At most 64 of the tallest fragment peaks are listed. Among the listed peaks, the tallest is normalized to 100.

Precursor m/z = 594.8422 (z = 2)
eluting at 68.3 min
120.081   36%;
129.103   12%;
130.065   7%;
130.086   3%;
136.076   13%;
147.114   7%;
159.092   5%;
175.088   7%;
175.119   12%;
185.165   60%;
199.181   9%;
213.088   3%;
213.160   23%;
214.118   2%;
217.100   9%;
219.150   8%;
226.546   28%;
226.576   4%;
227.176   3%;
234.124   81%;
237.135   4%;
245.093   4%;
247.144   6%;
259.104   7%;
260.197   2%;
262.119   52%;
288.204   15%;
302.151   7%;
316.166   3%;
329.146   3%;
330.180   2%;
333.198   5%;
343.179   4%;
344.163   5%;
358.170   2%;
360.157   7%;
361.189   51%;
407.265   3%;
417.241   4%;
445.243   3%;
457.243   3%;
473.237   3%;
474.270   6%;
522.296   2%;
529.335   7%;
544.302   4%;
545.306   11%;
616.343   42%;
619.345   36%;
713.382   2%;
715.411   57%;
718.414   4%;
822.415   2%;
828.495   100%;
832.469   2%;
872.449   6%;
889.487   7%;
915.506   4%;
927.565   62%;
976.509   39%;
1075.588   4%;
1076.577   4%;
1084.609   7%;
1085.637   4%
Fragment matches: 175.12 is y1 +R | 288.20 is y2 +I | 545.31 is y4 +QE | 616.34 is y5 +A | 715.41 is y6 +V | 828.50 is y7 +L | 927.57 is y8 +V | 262.12 is b2 +NF | 361.19 is b3 +V | 474.27 is b4 +L | 245.09 is b2-NH3 | 343.18 is b3-H2O | 344.16 is b3-NH3 | 457.24 is b4-NH3 | 234.12 is a2 | 185.17 is internal VL-CO | 213.16 is internal VL | 219.15 is internal FV-CO | 247.14 is internal FV | 329.15 is internal AQE | 120.08 is F immonium
Rank 1: NFVLVAQEIR, probability 99%
Chemical formula: C54H89N15O15 | Share of listed intensity explained: 68% | Bonds covered: 7 of 9 | From protein: Mismatch repair ATPase (MutS family) (Ferpe_0544, H9UAY9) | Taxon: Fervidobacterium pennivorans | Observed mass: 1187.670 Da

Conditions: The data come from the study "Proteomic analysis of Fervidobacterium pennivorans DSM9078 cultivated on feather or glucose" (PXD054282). The sample comes from Fervidobacterium pennivorans DSM 9078. Experimental condition: strain: DSM 9078; genome: CP003260. Peptides were generated by digestion with trypsin. What were the spectra measured on? Orbitrap Exploris 480.